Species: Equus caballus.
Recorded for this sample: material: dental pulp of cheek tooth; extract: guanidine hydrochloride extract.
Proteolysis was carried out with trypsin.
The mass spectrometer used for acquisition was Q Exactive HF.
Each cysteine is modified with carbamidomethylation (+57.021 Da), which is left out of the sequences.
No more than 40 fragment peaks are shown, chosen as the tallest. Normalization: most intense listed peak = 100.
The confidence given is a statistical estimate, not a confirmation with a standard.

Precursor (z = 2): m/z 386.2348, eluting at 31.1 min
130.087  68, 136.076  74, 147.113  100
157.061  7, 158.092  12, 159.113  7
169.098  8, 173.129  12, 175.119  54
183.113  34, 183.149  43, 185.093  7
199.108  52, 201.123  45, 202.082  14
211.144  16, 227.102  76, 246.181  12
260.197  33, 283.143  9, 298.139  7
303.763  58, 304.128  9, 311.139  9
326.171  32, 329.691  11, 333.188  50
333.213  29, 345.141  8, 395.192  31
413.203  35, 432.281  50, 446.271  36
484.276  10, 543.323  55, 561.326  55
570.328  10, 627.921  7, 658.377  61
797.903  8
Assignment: LPEVSVK (0.99)
Modified residues: none; Elemental formula: C35H62N8O11; Calculated mass: 770.4538 Da; Matched intensity: 38%; Backbone bonds with an ion: 6 of 6; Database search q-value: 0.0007; Protein's organism: Equus caballus; Observed mass: 770.455 Da; Residues whose order the peaks leave open: none
Assigned peaks:
mz,ion
147.113,y1+
246.181,y2+
333.213,y3+
432.281,y4+
561.326,y5+
658.377,y6+
329.691,y6++
211.144,b2+
130.087,y1-NH3+
183.149,a2+
413.203,internal-PEVS
Probably mixed in: LDPITGR (2+), giving y1+ 175.119, b3+ 326.171, y3+ 333.188, y4+ 446.271, y5+ 543.323